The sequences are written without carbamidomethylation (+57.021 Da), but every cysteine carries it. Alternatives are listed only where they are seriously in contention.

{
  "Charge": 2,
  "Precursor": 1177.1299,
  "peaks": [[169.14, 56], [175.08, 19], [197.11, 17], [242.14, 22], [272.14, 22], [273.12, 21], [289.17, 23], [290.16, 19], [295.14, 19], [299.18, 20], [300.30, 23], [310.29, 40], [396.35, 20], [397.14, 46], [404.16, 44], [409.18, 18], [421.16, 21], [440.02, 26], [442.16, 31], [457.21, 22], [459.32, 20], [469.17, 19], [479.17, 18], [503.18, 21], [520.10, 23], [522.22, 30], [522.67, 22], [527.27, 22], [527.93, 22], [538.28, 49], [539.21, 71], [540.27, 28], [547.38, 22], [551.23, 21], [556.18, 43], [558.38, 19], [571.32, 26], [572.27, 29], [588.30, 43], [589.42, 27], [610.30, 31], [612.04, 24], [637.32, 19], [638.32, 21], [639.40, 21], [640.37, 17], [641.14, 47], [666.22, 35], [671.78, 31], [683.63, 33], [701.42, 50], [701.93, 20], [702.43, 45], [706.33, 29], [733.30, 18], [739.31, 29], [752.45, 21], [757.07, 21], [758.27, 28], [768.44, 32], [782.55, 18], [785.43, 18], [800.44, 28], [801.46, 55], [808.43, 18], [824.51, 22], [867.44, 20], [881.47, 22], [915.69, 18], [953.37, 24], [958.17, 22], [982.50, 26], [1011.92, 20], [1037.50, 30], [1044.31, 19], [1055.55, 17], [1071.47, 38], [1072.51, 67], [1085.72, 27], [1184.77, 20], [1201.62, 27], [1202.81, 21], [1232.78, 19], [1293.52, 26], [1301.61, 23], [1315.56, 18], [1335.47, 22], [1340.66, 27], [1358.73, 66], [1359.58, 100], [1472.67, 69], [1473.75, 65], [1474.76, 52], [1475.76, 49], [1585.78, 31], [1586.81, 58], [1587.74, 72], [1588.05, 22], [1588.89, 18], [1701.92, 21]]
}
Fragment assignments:
y1 +R: 175.08
y2 +N: 289.17
y5 +NAN: 588.30
y6 +L: 701.42
y7 +V: 800.44
y10 +GTI: 1071.47
y12 +TE: 1301.61
y13 +G: 1358.73
y14 +N: 1472.67
y15 +I: 1585.78
b5: 459.32
b6 +P: 556.18
b8 +VI: 768.44
b9 +I: 881.47
y2-NH3: 272.14
y4-NH3: 457.21
y5-NH3: 571.32
y13-H2O: 1340.66
b2-H2O: 169.14
b5-NH3: 442.16
b6-H2O: 538.28
b6-NH3: 539.21
b7-H2O: 637.32
b7-NH3: 638.32
b6-NH3 13C: 540.27
y14 13C: 1473.75
Proposed sequence: VSTGNPVIINGTEGTIVLNANNR, probability 99%
Formula: C99H169N31O35; Bond coverage: 12 of 22; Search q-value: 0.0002; From protein: Uncharacterized protein (Tery_2960, Q110F3); Residues: 127-149; Residues whose order the peaks leave open: V1-N5, V7-I8, T12-E13, G14-I16, N19-N21

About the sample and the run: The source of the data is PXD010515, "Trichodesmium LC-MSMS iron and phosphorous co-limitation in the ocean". Taxonomy: Trichodesmium erythraeum IMS101. Experimental condition: strain: IMS101. Proteolysis was carried out with trypsin. Mass spectrometer used: Orbitrap Fusion. The fragment scans are low resolution (about ±0.5 m/z).